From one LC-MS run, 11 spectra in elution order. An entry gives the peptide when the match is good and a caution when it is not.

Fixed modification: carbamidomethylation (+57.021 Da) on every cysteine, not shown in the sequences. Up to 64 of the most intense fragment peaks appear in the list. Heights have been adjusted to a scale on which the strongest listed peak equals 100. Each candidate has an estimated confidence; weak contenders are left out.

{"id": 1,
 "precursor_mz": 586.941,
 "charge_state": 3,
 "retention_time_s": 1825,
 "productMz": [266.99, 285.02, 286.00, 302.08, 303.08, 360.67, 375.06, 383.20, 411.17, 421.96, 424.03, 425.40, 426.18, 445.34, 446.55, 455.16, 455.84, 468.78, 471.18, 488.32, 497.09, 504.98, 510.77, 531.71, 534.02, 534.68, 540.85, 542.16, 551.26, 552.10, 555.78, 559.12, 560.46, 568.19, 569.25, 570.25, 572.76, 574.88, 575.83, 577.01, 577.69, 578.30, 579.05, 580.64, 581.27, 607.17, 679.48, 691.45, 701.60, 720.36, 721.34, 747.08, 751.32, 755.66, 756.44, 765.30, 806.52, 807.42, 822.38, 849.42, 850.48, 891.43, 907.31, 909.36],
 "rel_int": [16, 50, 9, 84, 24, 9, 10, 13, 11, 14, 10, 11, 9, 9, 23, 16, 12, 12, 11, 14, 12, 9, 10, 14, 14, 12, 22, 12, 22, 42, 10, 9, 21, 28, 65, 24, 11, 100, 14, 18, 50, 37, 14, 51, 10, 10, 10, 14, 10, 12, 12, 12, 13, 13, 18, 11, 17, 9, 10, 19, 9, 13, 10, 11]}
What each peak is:
y_7	765.30
y_8 +G	822.38
y_9 +S	909.36
y_9²⁺	455.16
b_5	607.17
b_6 +I	720.36
b_7 +E	849.42
b_7²⁺	425.40
b_8²⁺ +S	468.78
b_10²⁺ +GS	540.85
b_13²⁺ +SDV	691.45
b_15²⁺ or y_15-H2O²⁺	806.52
parent-H2O³⁺	580.64
b_7 iso1	850.48
Plausible peptides:
1) KYAEDIESGSSDVETK picked at isotope +1, 99%

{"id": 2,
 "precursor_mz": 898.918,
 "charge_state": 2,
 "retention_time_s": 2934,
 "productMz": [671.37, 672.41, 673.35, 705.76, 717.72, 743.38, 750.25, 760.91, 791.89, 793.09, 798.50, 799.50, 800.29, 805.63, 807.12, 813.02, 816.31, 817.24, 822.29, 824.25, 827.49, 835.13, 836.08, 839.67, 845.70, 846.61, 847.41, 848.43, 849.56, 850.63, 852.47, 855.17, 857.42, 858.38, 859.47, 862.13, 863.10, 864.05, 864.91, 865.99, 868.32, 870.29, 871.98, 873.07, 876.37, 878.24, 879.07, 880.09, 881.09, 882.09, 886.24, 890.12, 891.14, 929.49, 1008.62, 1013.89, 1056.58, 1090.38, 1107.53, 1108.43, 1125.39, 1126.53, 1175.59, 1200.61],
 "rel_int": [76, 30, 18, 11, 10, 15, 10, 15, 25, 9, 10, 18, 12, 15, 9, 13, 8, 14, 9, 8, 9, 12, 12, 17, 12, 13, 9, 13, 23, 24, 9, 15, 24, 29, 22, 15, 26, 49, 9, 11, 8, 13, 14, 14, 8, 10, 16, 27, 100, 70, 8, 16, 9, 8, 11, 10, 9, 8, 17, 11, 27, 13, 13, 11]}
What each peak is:
y_6	671.37
y_8 +GA	799.50
y_11 +SCE	1175.59
b_8	868.32
b_11 +EGA	1125.39
b_11-H2O	1107.53
y_6 iso1	672.41
b_11-H2O iso1	1108.43
b_11 iso1	1126.53
Plausible peptides:
1) GLSESFSCEGAPAQSLR picked at isotope +1, 75%

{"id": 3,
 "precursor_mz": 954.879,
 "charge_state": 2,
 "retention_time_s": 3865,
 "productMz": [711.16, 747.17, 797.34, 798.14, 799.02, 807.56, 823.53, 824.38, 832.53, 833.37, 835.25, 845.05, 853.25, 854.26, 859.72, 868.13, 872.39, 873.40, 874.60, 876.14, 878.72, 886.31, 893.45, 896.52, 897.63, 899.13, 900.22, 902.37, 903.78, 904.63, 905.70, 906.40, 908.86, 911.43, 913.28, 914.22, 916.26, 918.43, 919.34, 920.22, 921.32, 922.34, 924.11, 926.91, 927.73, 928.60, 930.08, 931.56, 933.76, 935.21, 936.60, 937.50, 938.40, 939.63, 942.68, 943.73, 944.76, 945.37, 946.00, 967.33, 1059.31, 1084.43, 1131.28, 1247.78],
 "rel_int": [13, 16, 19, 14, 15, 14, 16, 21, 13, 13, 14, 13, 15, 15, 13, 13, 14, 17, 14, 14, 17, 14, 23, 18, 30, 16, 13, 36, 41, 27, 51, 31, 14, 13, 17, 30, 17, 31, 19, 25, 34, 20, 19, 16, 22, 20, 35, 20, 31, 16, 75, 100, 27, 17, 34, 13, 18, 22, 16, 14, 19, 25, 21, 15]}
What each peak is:
y_7 or b_7	824.38
b_9 or y_9	1084.43
parent-H2O²⁺	945.37
Plausible peptides:
1) MADFDDEEMNMSTFPK picked at isotope +1, 40%

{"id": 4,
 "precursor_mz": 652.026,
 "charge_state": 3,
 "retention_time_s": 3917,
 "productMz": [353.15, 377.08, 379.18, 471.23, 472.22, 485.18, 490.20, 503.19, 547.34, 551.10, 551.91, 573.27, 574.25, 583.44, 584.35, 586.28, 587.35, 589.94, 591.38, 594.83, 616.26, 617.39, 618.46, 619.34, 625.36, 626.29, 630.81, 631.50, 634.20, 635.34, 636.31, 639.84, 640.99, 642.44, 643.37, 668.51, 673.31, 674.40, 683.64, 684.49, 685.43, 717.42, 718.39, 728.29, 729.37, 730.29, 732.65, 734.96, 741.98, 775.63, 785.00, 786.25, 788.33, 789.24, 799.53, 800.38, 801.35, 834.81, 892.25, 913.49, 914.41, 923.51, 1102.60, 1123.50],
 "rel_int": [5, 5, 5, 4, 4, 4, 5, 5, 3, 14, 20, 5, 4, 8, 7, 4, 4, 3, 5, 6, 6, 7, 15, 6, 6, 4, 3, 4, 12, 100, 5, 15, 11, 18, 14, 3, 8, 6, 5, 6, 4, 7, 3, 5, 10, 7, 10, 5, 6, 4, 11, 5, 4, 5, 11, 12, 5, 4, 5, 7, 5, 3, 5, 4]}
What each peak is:
y_3 +DSR	377.08
y_4 +I	490.20
y_5 +Q	618.46
y_6 +V	717.42
b_10	1123.50
b_12²⁺ +IV	668.51
b_13²⁺ +Q	732.65
y_11-H2O²⁺ or y_11-NH3²⁺	634.20
y_5 iso1	619.34
y_6 iso1	718.39
Plausible peptides:
1) ANELLKPDEIIVQIDSR picked at isotope +1, 40%
2) GWEVNVDLKLFVHNRK, 10%
The evidence is split between these peptides.

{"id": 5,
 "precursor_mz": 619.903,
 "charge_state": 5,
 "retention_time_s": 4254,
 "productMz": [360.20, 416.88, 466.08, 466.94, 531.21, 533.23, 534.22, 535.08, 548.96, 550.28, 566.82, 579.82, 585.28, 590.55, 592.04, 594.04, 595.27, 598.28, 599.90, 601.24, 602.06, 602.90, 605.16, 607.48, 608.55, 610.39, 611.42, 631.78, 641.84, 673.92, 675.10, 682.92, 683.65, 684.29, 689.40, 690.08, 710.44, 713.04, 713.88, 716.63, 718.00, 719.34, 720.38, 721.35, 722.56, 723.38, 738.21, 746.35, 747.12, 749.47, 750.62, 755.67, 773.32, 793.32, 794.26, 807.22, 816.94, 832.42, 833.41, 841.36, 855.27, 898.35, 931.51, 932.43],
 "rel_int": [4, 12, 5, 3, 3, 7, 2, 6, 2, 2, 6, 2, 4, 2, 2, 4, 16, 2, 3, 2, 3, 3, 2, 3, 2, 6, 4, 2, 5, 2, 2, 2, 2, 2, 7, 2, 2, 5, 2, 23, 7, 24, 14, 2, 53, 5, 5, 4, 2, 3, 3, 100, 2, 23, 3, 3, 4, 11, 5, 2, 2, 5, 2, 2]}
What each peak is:
y_5	719.34
y_6 +L	832.42
y_6²⁺	416.88
y_7 +V	931.51
b_21³⁺	722.56
b_22³⁺ +V	755.67
b_23³⁺ +L	793.32
y_5 iso1	720.38
y_6 iso1	833.41
Plausible peptides:
1) LNFDALN(deam)GDKDHGGVHDGTTVVLWEWAK, 45%
2) LN(deam)FDALNGDKDHGGVHDGTTVVLWEWAK, 15%
Too few site-determining ions to place the modification firmly.

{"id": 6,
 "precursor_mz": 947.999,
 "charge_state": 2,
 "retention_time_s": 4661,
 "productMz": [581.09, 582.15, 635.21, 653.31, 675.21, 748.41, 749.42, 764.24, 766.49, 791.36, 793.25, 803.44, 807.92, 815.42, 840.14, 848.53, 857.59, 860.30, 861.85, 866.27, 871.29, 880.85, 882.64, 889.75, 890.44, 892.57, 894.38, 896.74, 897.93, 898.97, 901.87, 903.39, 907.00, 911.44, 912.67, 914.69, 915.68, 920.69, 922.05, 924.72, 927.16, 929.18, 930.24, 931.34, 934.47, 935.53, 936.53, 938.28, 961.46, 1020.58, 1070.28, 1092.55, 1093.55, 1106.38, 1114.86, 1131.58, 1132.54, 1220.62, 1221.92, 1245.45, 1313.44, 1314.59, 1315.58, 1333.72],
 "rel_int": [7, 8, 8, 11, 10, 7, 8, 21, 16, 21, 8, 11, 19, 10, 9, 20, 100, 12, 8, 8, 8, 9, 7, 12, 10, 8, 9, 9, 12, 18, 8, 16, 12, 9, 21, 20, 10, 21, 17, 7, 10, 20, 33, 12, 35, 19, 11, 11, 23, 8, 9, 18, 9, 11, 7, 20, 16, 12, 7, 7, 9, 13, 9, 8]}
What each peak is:
y_6	764.24
y_8 +GL	934.47
y_10 +SA	1092.55
y_11 +Q	1220.62
y_12 +L	1333.72
b_6	675.21
b_7 +Q	803.44
b_8 +S	890.44
b_9 +A	961.46
b_11 +GL	1131.58
y_8 iso1	935.53
y_10 iso1	1093.55
b_11 iso1	1132.54
Plausible peptides:
1) VTPTYLQSAGLNLQQVY, 90%

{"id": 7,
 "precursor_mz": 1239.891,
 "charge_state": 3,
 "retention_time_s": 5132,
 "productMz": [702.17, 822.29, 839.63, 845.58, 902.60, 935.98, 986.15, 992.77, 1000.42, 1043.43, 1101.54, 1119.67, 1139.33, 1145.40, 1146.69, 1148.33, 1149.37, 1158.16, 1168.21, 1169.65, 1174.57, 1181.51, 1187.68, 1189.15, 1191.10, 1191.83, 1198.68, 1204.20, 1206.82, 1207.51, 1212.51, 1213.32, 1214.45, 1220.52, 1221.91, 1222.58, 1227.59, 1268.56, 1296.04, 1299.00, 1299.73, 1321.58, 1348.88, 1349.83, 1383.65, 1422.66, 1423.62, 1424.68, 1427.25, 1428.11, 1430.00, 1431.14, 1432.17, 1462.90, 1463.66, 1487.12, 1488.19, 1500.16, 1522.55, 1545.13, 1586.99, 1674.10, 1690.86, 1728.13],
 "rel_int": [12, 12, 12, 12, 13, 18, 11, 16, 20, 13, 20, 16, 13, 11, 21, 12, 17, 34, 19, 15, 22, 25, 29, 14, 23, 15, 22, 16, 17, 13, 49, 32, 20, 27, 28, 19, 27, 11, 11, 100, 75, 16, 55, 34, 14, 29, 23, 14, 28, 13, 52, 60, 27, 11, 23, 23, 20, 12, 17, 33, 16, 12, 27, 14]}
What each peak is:
y_7	1000.42
y_10 +GTY	1321.58
y_11 +T	1422.66
y_14²⁺ +GPI	845.58
y_21²⁺	1174.57
y_25²⁺	1383.65
y_26²⁺ +S	1427.25
y_27²⁺ +A	1462.90
b_12	1268.56
b_21²⁺	1043.43
b_23²⁺ +PI	1148.33
b_24²⁺ +T	1198.68
y_11 iso1	1423.62
Plausible peptides:
1) LNTDDAYASSETTGSDGNDIGPITGTYWIYMYPK picked at isotope +1, 90%

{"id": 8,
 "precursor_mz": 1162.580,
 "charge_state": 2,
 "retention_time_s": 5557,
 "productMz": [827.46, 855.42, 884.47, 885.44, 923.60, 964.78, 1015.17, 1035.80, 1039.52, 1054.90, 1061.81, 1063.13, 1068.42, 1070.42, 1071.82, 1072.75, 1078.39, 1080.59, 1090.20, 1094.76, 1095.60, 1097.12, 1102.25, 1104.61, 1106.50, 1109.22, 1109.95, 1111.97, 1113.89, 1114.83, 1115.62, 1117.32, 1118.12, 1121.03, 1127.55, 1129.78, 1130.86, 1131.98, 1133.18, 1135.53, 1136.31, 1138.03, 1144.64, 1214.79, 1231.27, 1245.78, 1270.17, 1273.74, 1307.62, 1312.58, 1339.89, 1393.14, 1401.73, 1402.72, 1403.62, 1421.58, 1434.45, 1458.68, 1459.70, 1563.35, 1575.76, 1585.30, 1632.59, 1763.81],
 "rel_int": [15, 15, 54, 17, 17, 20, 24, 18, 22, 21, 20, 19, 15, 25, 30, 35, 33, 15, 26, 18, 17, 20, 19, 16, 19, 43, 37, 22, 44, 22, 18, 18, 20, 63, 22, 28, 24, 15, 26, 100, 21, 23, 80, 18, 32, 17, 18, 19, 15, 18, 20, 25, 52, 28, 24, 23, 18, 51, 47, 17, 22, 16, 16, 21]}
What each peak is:
y_9	827.46
y_10 +G	884.47
y_11 +W	1070.42
y_14 +PFS	1401.73
y_15 +G	1458.68
b_17	1763.81
b_13-H2O	1421.58
b_15-H2O	1575.76
y_10 iso1	885.44
y_14 iso1	1402.72
y_15 iso1	1459.70
Plausible peptides:
1) FAFVDLTAGPFSWGPAVGGDGVR picked at isotope +1, 75%

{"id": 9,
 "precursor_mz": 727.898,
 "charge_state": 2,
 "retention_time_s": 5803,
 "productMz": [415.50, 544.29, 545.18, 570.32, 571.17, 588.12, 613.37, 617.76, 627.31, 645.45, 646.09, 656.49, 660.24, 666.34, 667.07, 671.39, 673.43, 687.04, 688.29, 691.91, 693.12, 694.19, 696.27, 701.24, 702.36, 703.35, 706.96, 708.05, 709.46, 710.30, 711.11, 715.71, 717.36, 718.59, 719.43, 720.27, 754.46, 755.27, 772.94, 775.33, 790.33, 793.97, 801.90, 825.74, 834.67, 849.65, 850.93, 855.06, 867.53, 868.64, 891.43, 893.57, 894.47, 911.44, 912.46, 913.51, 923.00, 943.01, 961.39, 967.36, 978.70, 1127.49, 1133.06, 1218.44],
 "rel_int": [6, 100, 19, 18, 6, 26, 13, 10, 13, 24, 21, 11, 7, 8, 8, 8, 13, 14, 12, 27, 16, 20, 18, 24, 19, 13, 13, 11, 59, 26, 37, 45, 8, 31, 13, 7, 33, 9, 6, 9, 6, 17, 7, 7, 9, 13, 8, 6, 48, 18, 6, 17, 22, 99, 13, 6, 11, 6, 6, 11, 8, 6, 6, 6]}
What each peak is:
y_5	544.29
y_7 +PL	754.46
y_8 +L	867.53
b_6	588.12
b_7 +L	701.24
b_9 +PL	911.44
b_6-H2O	570.32
b_9-NH3	894.47
parent-H2O²⁺	718.59
y_5 iso1	545.18
y_7 iso1	755.27
y_8 iso1	868.64
b_9 iso1	912.46
Plausible peptides:
1) SGLTNN(deam)LPLPPLAF, 30%
2) SGLTN(deam)NLPLPPLAF, 25%
Too few site-determining ions to place the modification firmly.

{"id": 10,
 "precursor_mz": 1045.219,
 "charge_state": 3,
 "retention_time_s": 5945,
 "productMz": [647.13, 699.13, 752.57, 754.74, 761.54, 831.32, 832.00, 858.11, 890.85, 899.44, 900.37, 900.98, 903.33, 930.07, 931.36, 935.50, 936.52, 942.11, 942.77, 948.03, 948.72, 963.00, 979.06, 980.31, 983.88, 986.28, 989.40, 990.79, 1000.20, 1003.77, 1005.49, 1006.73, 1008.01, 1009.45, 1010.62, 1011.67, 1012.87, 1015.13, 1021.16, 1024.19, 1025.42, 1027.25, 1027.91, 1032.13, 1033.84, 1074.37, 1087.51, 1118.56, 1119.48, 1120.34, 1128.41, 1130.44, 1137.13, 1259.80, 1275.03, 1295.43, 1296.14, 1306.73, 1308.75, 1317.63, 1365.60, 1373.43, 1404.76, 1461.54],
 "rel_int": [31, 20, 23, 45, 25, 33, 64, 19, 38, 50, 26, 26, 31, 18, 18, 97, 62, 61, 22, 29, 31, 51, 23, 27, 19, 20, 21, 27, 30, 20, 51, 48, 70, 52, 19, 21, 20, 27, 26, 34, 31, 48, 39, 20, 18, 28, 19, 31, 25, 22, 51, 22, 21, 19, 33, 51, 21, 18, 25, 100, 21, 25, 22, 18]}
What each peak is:
y_5	647.13
y_6 +N	761.54
y_16²⁺	903.33
y_18²⁺ +PL	1008.01
y_22²⁺	1259.80
y_23²⁺ +A	1295.43
b_9	1005.49
b_10 +I	1118.56
b_19²⁺	1024.19
b_21²⁺ +LI	1137.13
b_24²⁺ +VNF	1317.63
b_25²⁺ +P	1365.60
b_19-H2O²⁺	1015.13
b_10 iso1	1119.48
Plausible peptides:
1) TEDVVAYNIIPLDSLSTTNLIVNFPEVR picked at isotope +1, 65%

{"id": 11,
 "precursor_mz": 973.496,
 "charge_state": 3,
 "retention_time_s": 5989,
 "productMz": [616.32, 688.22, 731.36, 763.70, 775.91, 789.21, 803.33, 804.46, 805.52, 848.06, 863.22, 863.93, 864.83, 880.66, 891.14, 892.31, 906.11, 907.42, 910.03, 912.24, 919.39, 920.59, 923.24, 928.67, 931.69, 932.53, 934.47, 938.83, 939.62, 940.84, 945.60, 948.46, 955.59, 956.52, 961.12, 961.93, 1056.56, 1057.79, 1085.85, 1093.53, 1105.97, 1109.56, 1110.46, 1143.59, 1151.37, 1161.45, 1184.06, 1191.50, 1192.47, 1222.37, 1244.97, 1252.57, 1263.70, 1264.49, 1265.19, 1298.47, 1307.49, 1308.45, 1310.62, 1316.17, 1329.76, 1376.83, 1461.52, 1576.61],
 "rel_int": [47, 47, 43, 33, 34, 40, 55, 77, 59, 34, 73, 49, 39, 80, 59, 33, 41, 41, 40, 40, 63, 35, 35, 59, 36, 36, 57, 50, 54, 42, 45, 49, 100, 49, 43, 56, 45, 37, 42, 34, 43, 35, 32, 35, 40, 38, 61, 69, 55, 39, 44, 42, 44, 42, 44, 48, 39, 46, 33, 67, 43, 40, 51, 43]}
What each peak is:
y_9	1093.53
y_11 +AV	1263.70
y_14²⁺ +DDN	804.46
y_15²⁺ +S	848.06
y_23²⁺	1252.57
b_9	939.62
b_11 +AV	1109.56
b_17²⁺	863.22
b_25²⁺	1298.47
Plausible peptides:
1) LEGLPAMVQAVLSDDNAVQLEATTQFR picked at isotope +2, 75%

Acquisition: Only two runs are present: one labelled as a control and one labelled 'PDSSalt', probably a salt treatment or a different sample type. Proteins were subjected to digestion with trypsin. MS/MS fragmentation: CID. MS2 resolution: low (0.5 m/z tolerance).